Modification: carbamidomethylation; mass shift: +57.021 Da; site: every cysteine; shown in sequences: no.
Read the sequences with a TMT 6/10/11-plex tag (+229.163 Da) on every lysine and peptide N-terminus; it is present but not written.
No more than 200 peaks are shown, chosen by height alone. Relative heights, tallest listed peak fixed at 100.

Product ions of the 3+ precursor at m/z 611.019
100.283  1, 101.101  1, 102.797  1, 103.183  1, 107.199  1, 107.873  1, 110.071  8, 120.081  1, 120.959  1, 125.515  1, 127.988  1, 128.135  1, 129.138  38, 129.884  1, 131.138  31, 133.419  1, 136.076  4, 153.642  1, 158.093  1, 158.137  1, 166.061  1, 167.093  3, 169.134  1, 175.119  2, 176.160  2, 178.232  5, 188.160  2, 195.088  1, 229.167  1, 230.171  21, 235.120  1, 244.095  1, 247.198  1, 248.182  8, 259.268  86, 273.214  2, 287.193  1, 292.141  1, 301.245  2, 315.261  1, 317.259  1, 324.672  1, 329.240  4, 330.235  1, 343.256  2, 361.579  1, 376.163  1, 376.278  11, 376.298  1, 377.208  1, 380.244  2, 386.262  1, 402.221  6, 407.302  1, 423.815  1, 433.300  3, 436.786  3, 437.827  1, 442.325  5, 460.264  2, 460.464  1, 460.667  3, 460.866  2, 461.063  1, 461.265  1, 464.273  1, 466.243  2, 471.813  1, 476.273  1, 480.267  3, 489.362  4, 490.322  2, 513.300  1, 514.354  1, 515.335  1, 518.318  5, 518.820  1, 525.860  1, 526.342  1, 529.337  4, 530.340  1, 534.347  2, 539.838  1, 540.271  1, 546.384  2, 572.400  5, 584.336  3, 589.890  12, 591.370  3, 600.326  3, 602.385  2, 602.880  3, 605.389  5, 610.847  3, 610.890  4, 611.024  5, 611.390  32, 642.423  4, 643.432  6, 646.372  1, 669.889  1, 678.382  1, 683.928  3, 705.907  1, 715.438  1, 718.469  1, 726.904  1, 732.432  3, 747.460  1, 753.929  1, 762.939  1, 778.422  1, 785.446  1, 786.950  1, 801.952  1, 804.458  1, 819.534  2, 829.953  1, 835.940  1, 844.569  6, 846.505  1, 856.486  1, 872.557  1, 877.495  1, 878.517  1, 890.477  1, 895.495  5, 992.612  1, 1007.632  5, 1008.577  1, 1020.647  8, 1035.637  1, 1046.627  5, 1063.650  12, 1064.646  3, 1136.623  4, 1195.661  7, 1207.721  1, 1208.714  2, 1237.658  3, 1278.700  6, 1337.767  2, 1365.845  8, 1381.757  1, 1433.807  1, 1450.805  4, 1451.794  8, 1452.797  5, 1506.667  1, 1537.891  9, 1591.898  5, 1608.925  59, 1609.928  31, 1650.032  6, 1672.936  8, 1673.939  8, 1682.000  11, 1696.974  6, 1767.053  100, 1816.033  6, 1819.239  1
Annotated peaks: y1 +K (376.278), y2 +L (489.362), b1 +G (287.193), b2 +D (402.221), b3 2+ +K (380.244), b4 +L (872.557), b4 2+ (436.786), b5 +Y (1035.637), b5 2+ (518.318), b6 +C (1195.661), y3-CH4SO (572.400), y4-CH4SO (732.432), y4-H2O (778.422), y5-CH4SO (895.495), y6-CH4SO (1008.577), y7-CH4SO (1365.845), b7-CH4SO (1278.700), a4 (844.569), a5 (1007.632), precursor 3+ (611.024), imm. Y (136.076), cleaved tag (230.171), reporter (128.135), reporter (129.138), reporter (131.138), b5 2+ isotope (518.820)
Interpretation: GDKLYCM[Oxidation]LK
P(correct): 90%
Competing matches: none
Mods: oxidation on M7
Intensity explained: 23%
Bond coverage: 8 of 8
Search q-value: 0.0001
Species: Bacillus subtilis
Precursor neutral mass: 1830.035 Da
Order taken from the database: none

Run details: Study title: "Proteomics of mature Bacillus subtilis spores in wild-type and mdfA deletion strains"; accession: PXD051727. The sample was taken from Bacillus subtilis PY79. Recorded for this sample: strain: PY79; material: mature spores; extract: high pH reversed-phase peptide fraction; fraction: 6. The protein sample was treated with trypsin for digestion. Spectra from Orbitrap Fusion.